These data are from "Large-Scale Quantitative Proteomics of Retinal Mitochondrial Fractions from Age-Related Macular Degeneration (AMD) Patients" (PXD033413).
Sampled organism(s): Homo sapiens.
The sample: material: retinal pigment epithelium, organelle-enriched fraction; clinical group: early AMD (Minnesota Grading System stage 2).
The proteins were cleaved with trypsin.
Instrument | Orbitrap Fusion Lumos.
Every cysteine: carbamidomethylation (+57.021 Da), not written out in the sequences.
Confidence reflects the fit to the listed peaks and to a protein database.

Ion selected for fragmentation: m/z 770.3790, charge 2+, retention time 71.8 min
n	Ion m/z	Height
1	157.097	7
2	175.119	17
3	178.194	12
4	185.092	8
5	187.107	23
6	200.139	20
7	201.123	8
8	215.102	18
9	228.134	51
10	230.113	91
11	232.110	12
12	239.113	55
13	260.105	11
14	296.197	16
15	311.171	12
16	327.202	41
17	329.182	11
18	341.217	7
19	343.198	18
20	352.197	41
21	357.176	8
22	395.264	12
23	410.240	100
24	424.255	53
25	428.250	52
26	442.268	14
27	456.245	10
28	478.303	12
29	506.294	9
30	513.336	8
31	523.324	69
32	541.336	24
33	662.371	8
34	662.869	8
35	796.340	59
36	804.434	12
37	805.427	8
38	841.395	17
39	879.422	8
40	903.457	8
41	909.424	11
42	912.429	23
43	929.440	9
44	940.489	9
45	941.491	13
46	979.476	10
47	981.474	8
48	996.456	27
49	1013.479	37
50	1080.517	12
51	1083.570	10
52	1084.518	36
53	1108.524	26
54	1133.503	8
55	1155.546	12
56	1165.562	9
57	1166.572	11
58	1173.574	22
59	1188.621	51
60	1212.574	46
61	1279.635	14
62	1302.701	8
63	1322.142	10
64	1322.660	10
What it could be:
- DVIGAATANQNYFR, 99%
Modifications: none | Chemical formula: C67H102N20O22 | Precursor error: -2.8 ppm | Species: Homo sapiens
Explained peaks:
  175.12 y(1)
  841.40 y(6)
  912.43 y(7)
  1013.48 y(8)
  1084.52 y(9)
  1155.55 y(10)
  1212.57 y(11)
  215.10 b(2)
  456.25 b(5)
  996.46 y(8)-17
  187.11 a(2)
  428.25 a(5)